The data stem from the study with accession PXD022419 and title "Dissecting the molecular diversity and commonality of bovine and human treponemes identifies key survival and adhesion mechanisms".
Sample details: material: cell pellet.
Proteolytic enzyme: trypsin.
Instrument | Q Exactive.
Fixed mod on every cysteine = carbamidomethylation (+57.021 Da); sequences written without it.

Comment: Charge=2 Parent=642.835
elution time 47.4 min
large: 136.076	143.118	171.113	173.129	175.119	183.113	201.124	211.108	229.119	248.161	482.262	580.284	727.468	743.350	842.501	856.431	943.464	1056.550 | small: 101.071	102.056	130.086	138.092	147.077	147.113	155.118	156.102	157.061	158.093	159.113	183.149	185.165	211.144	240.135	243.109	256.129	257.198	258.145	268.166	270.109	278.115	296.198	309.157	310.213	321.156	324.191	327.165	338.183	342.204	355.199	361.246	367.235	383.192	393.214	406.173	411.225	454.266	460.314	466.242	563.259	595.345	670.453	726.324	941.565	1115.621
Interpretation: EVLSIYNQYR
Conf.: 99%
Modified residues: none; Molecular formula: C58H89N15O18; Intensity explained: 59%; Cleavages seen: 8 of 9; Source protein: DNA-directed RNA polymerase subunit beta' (rpoC, A0AAE6M8H3); Position in protein: 638-647; Measured neutral mass: 1283.655 Da; Residues whose order the peaks leave open: E1-V2
Marked peaks: 175.119 y1, 338.183 y2, 466.242 y3, 580.284 y4, 743.350 y5, 856.431 y6, 943.464 y7, 1056.550 y8, 229.119 b2, 342.204 b3, 158.093 y1-NH3, 321.156 y2-NH3, 563.259 y4-NH3, 726.324 y5-NH3, 211.108 b2-H2O, 324.191 b3-H2O, 411.225 b4-H2O, 102.056 a1, 201.124 a2, 243.109 internal-NQ, 278.115 internal-YN, 406.173 internal-YNQ, 101.071 imm. Q, 136.076 imm. Y
Probably mixed in: GLSSVDGPIVITK, charge 2, m/z 643.37; its peaks: 147.113 y1, 171.113 b2, 248.161 y2, 258.145 b3, 361.246 y3, 460.314 y4, 670.453 y6, 727.468 y7, 842.501 y8, 941.565 y9